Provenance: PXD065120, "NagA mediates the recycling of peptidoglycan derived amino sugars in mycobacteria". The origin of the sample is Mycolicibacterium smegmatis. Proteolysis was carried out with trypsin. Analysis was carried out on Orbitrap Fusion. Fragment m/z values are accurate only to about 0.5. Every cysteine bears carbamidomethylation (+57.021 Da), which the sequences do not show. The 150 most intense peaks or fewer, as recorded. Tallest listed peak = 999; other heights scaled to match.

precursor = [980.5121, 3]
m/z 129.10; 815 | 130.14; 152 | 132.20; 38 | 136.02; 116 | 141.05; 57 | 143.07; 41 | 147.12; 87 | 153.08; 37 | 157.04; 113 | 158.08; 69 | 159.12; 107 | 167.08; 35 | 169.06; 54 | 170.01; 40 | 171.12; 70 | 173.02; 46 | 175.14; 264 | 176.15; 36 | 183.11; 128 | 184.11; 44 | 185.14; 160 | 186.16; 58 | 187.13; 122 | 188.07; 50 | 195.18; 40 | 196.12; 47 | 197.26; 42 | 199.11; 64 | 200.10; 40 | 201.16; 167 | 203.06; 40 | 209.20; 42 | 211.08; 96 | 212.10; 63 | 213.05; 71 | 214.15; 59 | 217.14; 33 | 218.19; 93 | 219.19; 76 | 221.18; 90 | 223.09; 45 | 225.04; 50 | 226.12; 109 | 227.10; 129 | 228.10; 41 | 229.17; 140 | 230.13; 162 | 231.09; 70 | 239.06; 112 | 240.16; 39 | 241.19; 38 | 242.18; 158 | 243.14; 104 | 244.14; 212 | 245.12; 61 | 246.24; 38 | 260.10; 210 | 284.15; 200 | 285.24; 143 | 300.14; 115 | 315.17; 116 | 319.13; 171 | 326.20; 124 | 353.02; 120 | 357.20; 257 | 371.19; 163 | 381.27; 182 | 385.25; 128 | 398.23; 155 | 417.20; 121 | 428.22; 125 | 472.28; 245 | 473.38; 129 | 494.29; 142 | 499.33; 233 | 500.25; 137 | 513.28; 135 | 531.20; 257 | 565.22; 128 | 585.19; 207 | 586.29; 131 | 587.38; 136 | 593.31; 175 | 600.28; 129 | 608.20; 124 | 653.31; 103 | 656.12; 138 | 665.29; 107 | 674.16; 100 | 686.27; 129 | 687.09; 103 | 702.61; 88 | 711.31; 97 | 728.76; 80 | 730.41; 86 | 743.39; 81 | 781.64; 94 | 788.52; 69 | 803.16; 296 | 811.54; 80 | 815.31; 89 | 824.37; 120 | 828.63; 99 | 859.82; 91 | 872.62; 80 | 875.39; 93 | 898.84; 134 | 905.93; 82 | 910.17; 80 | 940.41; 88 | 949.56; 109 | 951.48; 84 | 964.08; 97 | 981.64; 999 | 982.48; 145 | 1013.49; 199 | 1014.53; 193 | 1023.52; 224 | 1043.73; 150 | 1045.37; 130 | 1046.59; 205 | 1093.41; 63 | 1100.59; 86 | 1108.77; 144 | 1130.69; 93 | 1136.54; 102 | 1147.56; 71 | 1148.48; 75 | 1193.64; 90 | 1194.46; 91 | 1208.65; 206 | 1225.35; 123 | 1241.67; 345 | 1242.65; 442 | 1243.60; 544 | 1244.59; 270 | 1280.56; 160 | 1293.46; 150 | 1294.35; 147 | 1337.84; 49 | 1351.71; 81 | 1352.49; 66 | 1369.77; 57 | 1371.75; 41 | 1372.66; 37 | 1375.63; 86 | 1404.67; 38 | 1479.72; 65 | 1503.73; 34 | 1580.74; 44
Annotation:
175.14	y1
201.16	a2
211.08	b2-H2O
357.20	b3
472.28	y4
499.33	a5
587.38	y5
815.31	y7
949.56	y17²⁺
964.08	b18²⁺
1013.49	y9
1241.67	y11
1351.71	y12-H2O
1369.77	y12
1404.67	y26-H2O²⁺
Top hit: IDKGLAEEADGVQLMKPMPTLDDLLAR
Confidence: 0.99
Modified residues: none
Formula: C127H215N33O42S2
Calculated mass: 2938.5144 Da
Precursor error: +0.0 ppm
Explained intensity: 13%
Cleavages seen: 9 of 26
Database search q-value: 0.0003
Species: Mycolicibacterium smegmatis
Precursor neutral mass: 2938.514 Da